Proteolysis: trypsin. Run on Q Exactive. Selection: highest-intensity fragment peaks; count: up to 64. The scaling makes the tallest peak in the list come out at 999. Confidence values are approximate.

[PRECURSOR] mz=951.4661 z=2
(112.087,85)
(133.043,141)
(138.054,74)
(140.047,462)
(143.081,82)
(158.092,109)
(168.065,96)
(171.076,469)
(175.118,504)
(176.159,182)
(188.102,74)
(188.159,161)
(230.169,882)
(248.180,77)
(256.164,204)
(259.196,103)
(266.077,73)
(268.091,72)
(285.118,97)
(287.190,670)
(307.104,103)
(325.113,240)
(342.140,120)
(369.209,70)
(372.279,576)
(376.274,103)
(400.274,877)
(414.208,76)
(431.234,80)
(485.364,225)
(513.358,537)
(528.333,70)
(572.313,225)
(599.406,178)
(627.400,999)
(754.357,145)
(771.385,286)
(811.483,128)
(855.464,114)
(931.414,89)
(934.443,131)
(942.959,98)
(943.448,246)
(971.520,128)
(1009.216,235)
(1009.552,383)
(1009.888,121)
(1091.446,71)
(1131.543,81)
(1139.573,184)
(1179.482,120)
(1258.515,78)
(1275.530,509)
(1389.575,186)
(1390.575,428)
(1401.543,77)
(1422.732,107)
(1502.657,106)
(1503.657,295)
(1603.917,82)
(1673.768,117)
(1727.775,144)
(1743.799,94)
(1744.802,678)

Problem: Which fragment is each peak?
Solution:
m/z 175.118: y(1)
m/z 431.234: y(3)
m/z 771.385: y(6)
m/z 931.414: y(7)
m/z 1091.446: y(8)
m/z 1275.530: y(10)
m/z 1389.575: y(11)
m/z 1502.657: y(12)
m/z 287.190: b(1)
m/z 400.274: b(2)
m/z 513.358: b(3)
m/z 627.400: b(4)
m/z 811.483: b(6)
m/z 971.520: b(7)
m/z 1131.543: b(8)
m/z 158.092: y(1)-NH3
m/z 414.208: y(3)-NH3
m/z 754.357: y(6)-NH3
m/z 1258.515: y(10)-NH3
m/z 259.196: a(1)
m/z 372.279: a(2)
m/z 485.364: a(3)
m/z 599.406: a(4)
m/z 942.959: p-NH3²⁺
m/z 112.087: immonium R-NH3
m/z 133.043: immonium C(cam)
m/z 230.169: cleaved tag

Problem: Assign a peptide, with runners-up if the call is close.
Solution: [TMT6plex]-GLLNPSC[Carbamidomethyl]C[Carbamidomethyl]PGWQQR [very high, 99%]